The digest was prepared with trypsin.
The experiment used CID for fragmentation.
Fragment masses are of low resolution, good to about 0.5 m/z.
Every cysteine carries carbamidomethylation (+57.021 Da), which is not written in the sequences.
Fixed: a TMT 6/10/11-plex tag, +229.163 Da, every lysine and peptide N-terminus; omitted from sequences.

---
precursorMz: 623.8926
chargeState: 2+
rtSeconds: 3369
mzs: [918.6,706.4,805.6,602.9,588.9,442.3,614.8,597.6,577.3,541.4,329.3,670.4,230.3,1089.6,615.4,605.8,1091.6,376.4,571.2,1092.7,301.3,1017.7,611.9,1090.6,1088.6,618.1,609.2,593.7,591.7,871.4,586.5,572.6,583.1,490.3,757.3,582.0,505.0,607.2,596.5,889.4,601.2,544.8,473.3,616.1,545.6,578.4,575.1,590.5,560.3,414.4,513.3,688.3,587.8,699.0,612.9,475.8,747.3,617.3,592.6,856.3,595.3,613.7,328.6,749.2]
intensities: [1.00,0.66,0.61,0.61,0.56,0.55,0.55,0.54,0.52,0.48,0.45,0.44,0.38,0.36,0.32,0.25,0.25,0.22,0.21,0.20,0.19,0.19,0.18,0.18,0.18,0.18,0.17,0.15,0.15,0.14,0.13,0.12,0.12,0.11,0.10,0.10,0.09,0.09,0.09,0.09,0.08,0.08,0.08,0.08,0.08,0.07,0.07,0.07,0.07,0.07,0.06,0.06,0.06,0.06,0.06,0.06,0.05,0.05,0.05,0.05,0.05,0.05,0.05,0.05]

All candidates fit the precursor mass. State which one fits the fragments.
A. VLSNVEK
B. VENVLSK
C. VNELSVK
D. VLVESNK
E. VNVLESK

Candidate D. Totals of matched b and y ions: 7 for A, 5 for B, 6 for C, 12 for D and 5 for E.

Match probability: 0.99
What each peak is:
| m/z | ion |
|---|---|
| 301.3 | a1 |
| 329.3 | b1 |
| 376.4 | y1 |
| 414.4 | a2 |
| 442.3 | b2 |
| 473.3 | y2-NH3 |
| 490.3 | y2 |
| 541.4 | b3 |
| 560.3 | y3-NH3 |
| 577.3 | y3 |
| 578.4 | y3 M+1 |
| 614.8 | precursor-H2O(2+) |
| 670.4 | b4 |
| 706.4 | y4 |
| 805.6 | y5 |
| 871.4 | b6 |
| 918.6 | y6 |